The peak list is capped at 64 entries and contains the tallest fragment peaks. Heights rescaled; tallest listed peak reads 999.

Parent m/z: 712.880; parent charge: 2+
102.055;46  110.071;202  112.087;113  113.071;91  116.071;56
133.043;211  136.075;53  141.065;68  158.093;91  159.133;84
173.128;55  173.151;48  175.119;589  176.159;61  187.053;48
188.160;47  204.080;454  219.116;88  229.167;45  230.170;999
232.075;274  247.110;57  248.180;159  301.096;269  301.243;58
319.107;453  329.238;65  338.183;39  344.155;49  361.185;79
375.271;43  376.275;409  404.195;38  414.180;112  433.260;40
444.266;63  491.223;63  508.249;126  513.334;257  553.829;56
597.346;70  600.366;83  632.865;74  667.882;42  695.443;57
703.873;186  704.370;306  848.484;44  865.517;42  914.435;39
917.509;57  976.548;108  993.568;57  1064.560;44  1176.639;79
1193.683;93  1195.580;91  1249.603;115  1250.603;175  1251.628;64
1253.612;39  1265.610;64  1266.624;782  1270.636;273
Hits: {"C[+57.0215]ASIQK[+229.1629]FGER": "50%", "C[+57.0215]ASLQK[+229.1629]FGER": "50%"}
I/L variants: identical fragment masses.
Measured neutral mass: 1423.745 Da
Fragment matches (best match): 175.119 (y1 +R), 361.185 (y3 +GE), 508.249 (y4 +F), 865.517 (y5 +K[+229.1629]), 433.260 (y5^2+), 993.568 (y6 +Q), 553.829 (y7^2+ +I), 1193.683 (y8 +S), 597.346 (y8^2+), 632.865 (y9^2+ +A), 232.075 (b2 +C[+57.0215]A), 319.107 (b3 +S), 917.509 (b6 +IQK[+229.1629]), 158.093 (y1-NH3), 344.155 (y3-NH3), 491.223 (y4-NH3), 848.484 (y5-NH3), 976.548 (y6-NH3), 301.096 (b3-H2O), 414.180 (b4-H2O), 133.043 (a1), 204.080 (a2), 703.873 (parent-H2O^2+), 704.370 (parent-NH3^2+), 102.055 (immonium E), 112.087 (immonium R-NH3), 230.170 (whole tag)

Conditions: Sample species: Bos taurus. The sample: material: serum; time: 12-24 h after calving; mixed groups: retained placenta and physiologic puerperium samples plus pooled internal standard. The peptides result from digestion with trypsin. Which instrument? Q Exactive.